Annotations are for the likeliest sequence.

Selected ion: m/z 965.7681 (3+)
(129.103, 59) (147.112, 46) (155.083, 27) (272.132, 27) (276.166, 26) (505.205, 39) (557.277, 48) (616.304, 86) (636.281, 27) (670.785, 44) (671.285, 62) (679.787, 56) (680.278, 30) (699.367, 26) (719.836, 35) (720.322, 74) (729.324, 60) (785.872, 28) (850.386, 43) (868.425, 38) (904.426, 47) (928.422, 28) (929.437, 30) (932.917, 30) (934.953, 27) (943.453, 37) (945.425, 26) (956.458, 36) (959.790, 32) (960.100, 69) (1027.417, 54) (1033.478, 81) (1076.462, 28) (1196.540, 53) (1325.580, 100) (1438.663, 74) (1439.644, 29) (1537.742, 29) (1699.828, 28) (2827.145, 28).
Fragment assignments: 276.166 = y2 +TR; 616.304 = y5 +PNE; 904.426 = y7 +C(cam)K; 1033.478 = y8 +E; 1196.540 = y9 +Y; 1325.580 = y10 +E; 1438.663 = y11 +I; 719.836 = y11^2+; 1537.742 = y12 +V; 934.953 = y15^2+ +PFS; 272.132 = b2 +RD; 1027.417 = b8; 636.281 = b10^2+ +PF; 679.787 = b11^2+ +S; 729.324 = b12^2+ +V; 785.872 = b13^2+ +I; 850.386 = b14^2+ +E; 1076.462 = b17^2+ +YEC(cam); 505.205 = b8-H2O^2+; 670.785 = b11-H2O^2+; 671.285 = b11-NH3^2+; 1439.644 = b12-H2O; 720.322 = b12-H2O^2+; 960.100 = parent-NH3^3+
Assignment: RDHC(cam)QWGSPFSVIEYEC(cam)KPNETR, probability 99%
Matched intensity: 69%
Bonds covered: 12 of 22
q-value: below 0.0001

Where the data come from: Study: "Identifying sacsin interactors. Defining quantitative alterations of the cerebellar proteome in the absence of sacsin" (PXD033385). Organisms in this study: Homo sapiens and Mus musculus. The proteins underwent trypsin digestion. Frag. method: HCD.